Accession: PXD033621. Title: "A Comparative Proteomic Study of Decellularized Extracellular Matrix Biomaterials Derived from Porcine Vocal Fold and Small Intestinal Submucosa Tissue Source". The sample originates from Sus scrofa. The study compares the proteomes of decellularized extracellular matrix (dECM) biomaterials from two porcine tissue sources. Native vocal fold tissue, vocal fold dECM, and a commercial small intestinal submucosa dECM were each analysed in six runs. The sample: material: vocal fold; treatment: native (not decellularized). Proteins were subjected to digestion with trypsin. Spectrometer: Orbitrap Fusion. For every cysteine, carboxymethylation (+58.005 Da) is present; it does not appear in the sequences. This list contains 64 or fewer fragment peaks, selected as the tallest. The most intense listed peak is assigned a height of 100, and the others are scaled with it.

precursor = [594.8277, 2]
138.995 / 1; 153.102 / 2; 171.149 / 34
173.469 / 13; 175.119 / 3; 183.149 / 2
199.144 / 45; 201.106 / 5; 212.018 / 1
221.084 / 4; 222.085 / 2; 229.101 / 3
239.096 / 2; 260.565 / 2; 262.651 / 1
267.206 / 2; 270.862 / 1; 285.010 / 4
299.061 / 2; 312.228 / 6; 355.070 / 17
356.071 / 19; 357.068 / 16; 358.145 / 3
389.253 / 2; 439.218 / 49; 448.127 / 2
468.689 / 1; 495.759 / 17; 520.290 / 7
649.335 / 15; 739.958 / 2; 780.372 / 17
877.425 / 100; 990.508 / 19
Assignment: VVLPMEMTIR
Assignment confidence: almost certain
Modifications: none | Elemental formula: C52H93N13O14S2 | Calculated monoisotopic mass: 1187.6406 Da | Precursor mass error: +0.2 ppm | Share of listed intensity explained: 77% | Cleavages seen: 7 of 9 | Observed mass: 1187.641 Da | Order not fixed by the main ion series: T8-I9
Peak labels: {"a2+": 171.15, "y1+": 175.12, "b2+": 199.14, "int PM-CO": 201.11, "int PM": 229.10, "b3+": 312.23, "int PME": 358.15, "y3+": 389.25, "y7++": 439.22, "y8++": 495.76, "y4+": 520.29, "y5+": 649.34, "y6+": 780.37, "y7+": 877.43, "y8+": 990.51}